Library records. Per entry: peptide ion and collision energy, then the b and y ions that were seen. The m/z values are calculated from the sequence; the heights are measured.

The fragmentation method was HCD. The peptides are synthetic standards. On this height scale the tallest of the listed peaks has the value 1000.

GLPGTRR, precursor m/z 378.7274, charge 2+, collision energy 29
171.113 [41] [b2], 175.119 [202] [y1], 293.675 [1000] [y5++], 350.217 [34] [y6++], 489.289 [46] [y4]
586.342 [155] [y5]

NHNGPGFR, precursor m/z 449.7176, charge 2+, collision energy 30
175.119 [264] [y1], 252.109 [692] [b2], 322.187 [32] [y2], 366.152 [54] [b3], 392.696 [372] [y7++]
476.262 [174] [y4], 533.283 [548] [y5], 647.326 [1000] [y6]

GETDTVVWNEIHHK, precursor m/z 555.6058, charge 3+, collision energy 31
147.113 [713] [y1], 187.071 [575] [b2], 284.172 [433] [y2], 288.119 [241] [b3], 389.204 [209] [y6++]
403.146 [192] [b4], 421.231 [407] [y3], 482.243 [494] [y7++], 531.778 [569] [y8++], 534.315 [185] [y4]
581.312 [382] [y9++], 631.836 [439] [y10++], 663.357 [290] [y5], 689.349 [574] [y11++], 702.330 [298] [b7]
739.873 [583] [y12++], 777.400 [642] [y6], 963.480 [1000] [y7], 1062.548 [527] [y8]

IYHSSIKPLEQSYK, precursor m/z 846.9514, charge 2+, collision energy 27
147.113 [37] [y1], 277.155 [18] [b2], 310.176 [76] [y2], 397.208 [102] [y3], 414.214 [378] [b3]
501.246 [132] [b4], 525.267 [81] [y4], 553.316 [29] [y9++], 588.278 [90] [b5], 640.348 [64] [y11++]
654.309 [41] [y5], 692.367 [71] [b12++], 701.362 [158] [b6], 708.878 [1000] [y12++], 773.899 [79] [b13++]
790.409 [276] [y13++], 829.457 [219] [b7], 864.446 [475] [y7], 992.541 [283] [y8], 1039.594 [25] [b9]
1105.625 [91] [y9], 1168.636 [58] [b10], 1192.657 [203] [y10], 1279.689 [349] [y11], 1296.695 [48] [b11]
1383.727 [42] [b12], 1416.748 [61] [y12], 1546.790 [23] [b13]

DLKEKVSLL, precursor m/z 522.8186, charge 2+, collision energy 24
132.102 [1000] [y1], 229.118 [579] [b2], 245.186 [764] [y2], 357.213 [122] [b3], 408.763 [498] [y7++]
457.271 [188] [b8++], 465.305 [534] [y8++], 688.424 [507] [y6], 713.419 [76] [b6], 800.451 [108] [b7]
816.519 [181] [y7], 913.535 [90] [b8]

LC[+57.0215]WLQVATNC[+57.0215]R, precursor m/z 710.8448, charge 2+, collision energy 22
175.119 [40] [y1], 274.122 [693] [b2], 335.150 [114] [y2], 424.706 [19] [y7++], 449.193 [196] [y3]
460.201 [547] [b3], 550.240 [478] [y4], 573.285 [308] [b4], 574.287 [308] [y9++], 621.277 [1000] [y5]
654.303 [242] [y10++], 701.344 [291] [b5], 720.346 [694] [y6], 800.412 [381] [b6], 848.404 [865] [y7]
871.449 [184] [b7], 961.488 [478] [y8], 972.497 [63] [b8], 1086.540 [31] [b9], 1147.568 [770] [y9]
1246.571 [21] [b10], 1307.598 [13] [y10]